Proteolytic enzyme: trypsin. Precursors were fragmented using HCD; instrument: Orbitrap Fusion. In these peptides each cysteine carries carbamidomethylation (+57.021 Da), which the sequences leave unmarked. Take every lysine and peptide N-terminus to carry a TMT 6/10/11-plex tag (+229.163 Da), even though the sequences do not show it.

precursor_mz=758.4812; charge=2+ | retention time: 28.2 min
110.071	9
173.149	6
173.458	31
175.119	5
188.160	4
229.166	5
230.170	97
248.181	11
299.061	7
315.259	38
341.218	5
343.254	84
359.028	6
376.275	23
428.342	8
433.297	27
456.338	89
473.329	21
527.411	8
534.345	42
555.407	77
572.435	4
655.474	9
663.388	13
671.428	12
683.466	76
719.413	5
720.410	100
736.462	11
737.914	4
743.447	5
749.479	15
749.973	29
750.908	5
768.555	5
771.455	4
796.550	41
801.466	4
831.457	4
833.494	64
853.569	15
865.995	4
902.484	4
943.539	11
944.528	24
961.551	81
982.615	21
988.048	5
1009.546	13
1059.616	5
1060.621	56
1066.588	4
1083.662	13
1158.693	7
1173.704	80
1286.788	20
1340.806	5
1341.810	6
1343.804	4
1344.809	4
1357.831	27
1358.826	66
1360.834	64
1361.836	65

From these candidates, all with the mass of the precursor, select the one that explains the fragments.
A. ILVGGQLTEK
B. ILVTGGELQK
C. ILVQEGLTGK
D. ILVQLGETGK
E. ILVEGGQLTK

Pick D, ILVQLGETGK. b and y ions that find a matching peak: 7 for A, 7 for B, 13 for C, 17 for D and 7 for E.

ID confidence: 0.99
Marked peaks: 230.170 = whole tag; 315.259 = a1; 341.218 = int LVQ; 343.254 = b1; 376.275 = y1; 428.342 = a2; 433.297 = y2; 456.338 = b2; 527.411 = a3; 534.345 = y3; 555.407 = b3; 655.474 = a4; 663.388 = y4; 683.466 = b4; 720.410 = y5; 749.479 = precursor-H2O^2+; 749.973 = precursor-NH3^2+; 768.555 = a5; 796.550 = b5; 833.494 = y6; 853.569 = b6; 943.539 = y7-H2O; 944.528 = y7-NH3; 961.551 = y7; 982.615 = b7; 1060.621 = y8; 1083.662 = b8; 1173.704 = y9